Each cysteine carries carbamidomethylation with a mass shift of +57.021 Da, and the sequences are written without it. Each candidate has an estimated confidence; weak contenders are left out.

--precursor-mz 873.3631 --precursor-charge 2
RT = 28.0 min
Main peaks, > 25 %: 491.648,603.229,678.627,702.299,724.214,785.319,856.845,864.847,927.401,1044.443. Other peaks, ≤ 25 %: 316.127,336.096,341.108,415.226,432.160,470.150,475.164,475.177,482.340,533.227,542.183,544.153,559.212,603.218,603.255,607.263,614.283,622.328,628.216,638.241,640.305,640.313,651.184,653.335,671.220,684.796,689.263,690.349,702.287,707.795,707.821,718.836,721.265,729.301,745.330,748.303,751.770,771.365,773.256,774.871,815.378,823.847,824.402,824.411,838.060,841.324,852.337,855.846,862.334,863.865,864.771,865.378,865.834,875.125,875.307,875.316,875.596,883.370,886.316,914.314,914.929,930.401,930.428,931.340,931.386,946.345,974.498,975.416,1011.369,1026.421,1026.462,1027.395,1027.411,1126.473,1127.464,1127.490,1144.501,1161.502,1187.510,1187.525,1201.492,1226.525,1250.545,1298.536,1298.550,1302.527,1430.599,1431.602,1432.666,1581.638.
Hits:
- WEDQENEIVQY(ph)GR - 99%
PTMs: phosphorylation on Y11 | Formula: C72H105N20O29P | Calculated mass: 1744.7094 Da | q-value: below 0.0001 | Protein match: Alpha-catulin (CTNNAL1, Q9UBT7) | Residues: 586-598 | Organism: Homo sapiens | Measured neutral mass: 1744.712 Da
Matched peaks:
b2: 316.13
y3: 475.16
b4-NH3: 542.18
b4: 559.21
y4: 603.23
b5-NH3: 671.22
y5: 702.30
y6: 815.38
prec-NH3++: 864.85
b7-NH3: 914.31
y7-NH3: 927.40
b7: 931.34
b8-H2O: 1026.42
b8-NH3: 1027.40
b8: 1044.44
b9-NH3: 1126.47
y9: 1187.51
y10-NH3: 1298.54
y11: 1430.60
y11 isotope: 1431.60

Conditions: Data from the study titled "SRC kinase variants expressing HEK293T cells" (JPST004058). Sample origin: Homo sapiens. Sample details: strain: HEK293T; material: cell lysate; extract: TiO2 phosphopeptide enrichment. Protease: trypsin.